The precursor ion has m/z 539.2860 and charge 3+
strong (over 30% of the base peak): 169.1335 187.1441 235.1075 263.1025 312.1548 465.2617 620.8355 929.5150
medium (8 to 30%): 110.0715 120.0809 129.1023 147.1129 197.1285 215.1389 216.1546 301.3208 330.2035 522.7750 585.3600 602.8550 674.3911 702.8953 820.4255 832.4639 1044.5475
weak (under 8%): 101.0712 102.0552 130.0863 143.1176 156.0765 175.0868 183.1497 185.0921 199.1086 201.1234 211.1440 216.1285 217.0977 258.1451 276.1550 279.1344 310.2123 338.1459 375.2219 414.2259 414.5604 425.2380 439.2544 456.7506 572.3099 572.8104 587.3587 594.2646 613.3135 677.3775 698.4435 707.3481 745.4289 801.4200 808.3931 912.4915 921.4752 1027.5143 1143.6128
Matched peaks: y1+ +K 147.1129; y5+ 587.3587; y6+ +S 674.3911; y7+ +A 745.4289; y8+ +S 832.4639; y9+ +P 929.5150; y9++ 465.2617; y10+ +D 1044.5475; y10++ 522.7750; y11+ +V 1143.6128; y12++ +P 620.8355; y12+++ 414.2259; y13++ +L 677.3775; b2+ +DF 263.1025; b5+ +LPV 572.3099; y1-H2O+ 129.1023; y1-NH3+ 130.0863; y9-NH3+ 912.4915; y9-NH3++ 456.7506; y10-NH3+ 1027.5143; a2+ 235.1075; int PV-CO 169.1335; int LP-CO 183.1497; int PS 185.0921; int PV 197.1285; int LP 211.1440; int LPV 310.2123; int PVD 312.1548; int LPVD 425.2380; immonium F 120.0809; y12+++ iso1 414.5604
Rank 1: DFLPVDPSASNGRIK (0.99)
Mods: none | Elemental formula: C71H114N20O23 | Calculated mass: 1614.8366 Da | Precursor mass error: -0.2 ppm | Intensity explained: 70% | Bond coverage: 10 of 14 | Precursor neutral mass: 1614.836 Da | Order not shown by the fragments: D1-F2, N11-I14

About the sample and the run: Source organism: Mus musculus. Conditions of this sample: strain: C57BL/10J; extract: SDS lysate, MED FASP LysC and trypsin digest. Cleaved with trypsin. Precursors were fragmented using HCD; instrument: Q Exactive HF.